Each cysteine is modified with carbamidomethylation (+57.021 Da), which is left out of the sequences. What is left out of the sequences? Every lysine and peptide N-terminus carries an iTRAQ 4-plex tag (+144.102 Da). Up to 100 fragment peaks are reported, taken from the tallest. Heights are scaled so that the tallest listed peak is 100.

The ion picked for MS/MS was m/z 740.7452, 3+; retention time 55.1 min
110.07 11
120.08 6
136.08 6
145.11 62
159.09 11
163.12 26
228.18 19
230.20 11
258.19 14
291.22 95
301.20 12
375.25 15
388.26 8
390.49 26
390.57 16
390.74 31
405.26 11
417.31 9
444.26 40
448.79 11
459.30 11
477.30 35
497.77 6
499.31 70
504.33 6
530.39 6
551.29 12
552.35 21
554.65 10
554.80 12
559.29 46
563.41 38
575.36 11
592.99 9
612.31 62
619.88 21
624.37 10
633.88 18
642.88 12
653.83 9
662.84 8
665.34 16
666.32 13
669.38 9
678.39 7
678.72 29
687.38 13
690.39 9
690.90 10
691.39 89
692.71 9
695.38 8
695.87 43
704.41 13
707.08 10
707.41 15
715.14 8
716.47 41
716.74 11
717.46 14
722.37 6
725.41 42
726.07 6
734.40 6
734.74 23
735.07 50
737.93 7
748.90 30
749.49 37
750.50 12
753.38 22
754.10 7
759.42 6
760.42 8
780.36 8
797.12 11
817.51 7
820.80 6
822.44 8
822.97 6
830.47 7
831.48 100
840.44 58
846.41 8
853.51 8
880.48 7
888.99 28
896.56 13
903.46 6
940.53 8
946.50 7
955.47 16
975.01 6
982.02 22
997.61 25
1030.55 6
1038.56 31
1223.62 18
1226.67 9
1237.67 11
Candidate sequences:
1) KIADDKYNDTFWK | 99%
Formula: C92[13C]12H158N22[15N]4O27
Share of listed intensity explained: 31%
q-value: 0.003
Source protein: Endoplasmin (HSP90B1, P14625)
Taxon: Homo sapiens
Measured neutral mass: 2219.214 Da
Identified fragments:
831.48,b5
291.22,y1
145.11,cleaved tag
840.44,y5
735.07,prec-NH3³⁺
725.41,y4
477.30,y2
734.74,prec-H2O³⁺
552.35,b6²⁺
633.88,b7²⁺
665.34,int(DKYN)
666.32,int(DDKY)
551.29,int(DKY)
159.09,immonium W
624.37,y3
690.90,b8²⁺
417.31,b1
695.38,y8²⁺
120.08,immonium F
136.08,immonium Y
530.39,b2

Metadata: The sample material stems from Homo sapiens. iTRAQ 4-plex labelled peptides from HCT116 clones, SCX fractionation, reversed-phase LC-MS/MS on LTQ Orbitrap Velos with HCD (and CID) fragmentation. Experimental condition: strain: HCT116; material: cells; health: colorectal cancer; itraq mix: metastatic clone (116, 117) vs non-metastatic parent clone (114, 115). Enzyme used for proteolysis: trypsin. Acquired on LTQ Orbitrap Velos.